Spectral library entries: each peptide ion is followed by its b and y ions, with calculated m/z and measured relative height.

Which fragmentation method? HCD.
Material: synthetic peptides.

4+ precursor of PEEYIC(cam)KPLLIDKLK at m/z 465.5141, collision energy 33
* 147.113|89 "y1"
* 227.103|42 "b2"
* 260.197|65 "y2"
* 308.705|15 "y5++"
* 356.145|59 "b3"
* 388.292|27 "y3"
* 470.315|38 "y8++"
* 503.319|100 "y4"
* 509.239|15 "b8++"
* 519.209|70 "b4"
* 616.403|73 "y5"
* 632.293|24 "b5"
* 729.487|22 "y6"
* 939.624|23 "y8"

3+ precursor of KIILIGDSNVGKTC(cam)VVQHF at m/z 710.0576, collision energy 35
* 166.086|26 "y1"
* 242.186|20 "b2"
* 303.145|100 "y2"
* 355.270|25 "b3"
* 431.204|13 "y3"
* 468.354|19 "b4"
* 509.761|2 "y8++"
* 530.272|13 "y4"
* 538.271|4 "y9++"
* 581.438|13 "b5"
* 629.341|6 "y5"
* 638.460|3 "b6"
* 688.343|9 "y12++"
* 745.856|2 "y13++"
* 750.416|3 "b14++"
* 774.367|19 "y14++"
* 789.371|9 "y6"
* 830.909|13 "y15++"
* 887.451|6 "y16++"
* 890.419|15 "y7"
* 943.993|7 "y17++"
* 954.562|6 "b9"
* 1018.514|6 "y8"
* 1053.630|4 "b10"
* 1075.535|21 "y9"
* 1174.604|3 "y10"
* 1375.679|3 "y12"

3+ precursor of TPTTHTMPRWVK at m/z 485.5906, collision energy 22
* 147.113|12 "y1"
* 199.108|23 "b2"
* 246.181|2 "y2"
* 320.158|4 "b6++"
* 343.211|4 "y5++"
* 385.679|3 "b7++"
* 459.255|10 "y7++"
* 527.784|16 "y8++"
* 538.262|4 "b5"
* 578.308|19 "y9++"
* 605.295|4 "b10++"
* 628.832|100 "y10++"
* 654.830|19 "b11++"
* 677.358|49 "y11++"
* 685.414|11 "y5"
* 816.455|2 "y6"

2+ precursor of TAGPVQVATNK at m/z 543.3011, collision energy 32
* 147.113|45 "y1"
* 173.092|100 "b2"
* 230.114|32 "b3"
* 261.156|26 "y2"
* 362.203|24 "y3"
* 428.748|54 "y8++"
* 433.241|31 "y4"
* 457.259|66 "y9++"
* 532.309|46 "y5"
* 660.367|48 "y6"
* 913.510|48 "y9"

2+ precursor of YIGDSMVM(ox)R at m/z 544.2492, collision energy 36
* 175.119|33 "y1"
* 277.155|14 "b2"
* 322.154|3 "y2"
* 334.176|2 "b3"
* 421.223|9 "y3"
* 552.263|2 "y4"
* 639.295|29 "y5"
* 754.322|8 "y6"
* 811.344|100 "y7"
* 924.428|10 "y8"

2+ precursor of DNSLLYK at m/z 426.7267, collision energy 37
* 147.113|87 "y1"
* 230.077|23 "b2"
* 310.176|100 "y2"
* 317.109|7 "b3"
* 423.260|39 "y3"
* 536.344|9 "y4"
* 623.376|13 "y5"

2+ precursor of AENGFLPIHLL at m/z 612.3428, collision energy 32
* 132.102|1 "y1"
* 201.087|36 "b2"
* 245.186|3 "y2"
* 296.694|2 "y5++"
* 315.130|6 "b3"
* 353.237|2 "y6++"
* 372.151|8 "b4"
* 382.245|50 "y3"
* 490.253|1 "b9++"
* 495.329|4 "y4"
* 519.220|4 "b5"
* 592.382|100 "y5"
* 632.304|1 "b6"
* 705.466|41 "y6"
* 729.357|1 "b7"
* 852.534|8 "y7"
* 909.556|15 "y8"
* 979.500|1 "b9"
* 1023.599|19 "y9"
* 1092.584|1 "b10"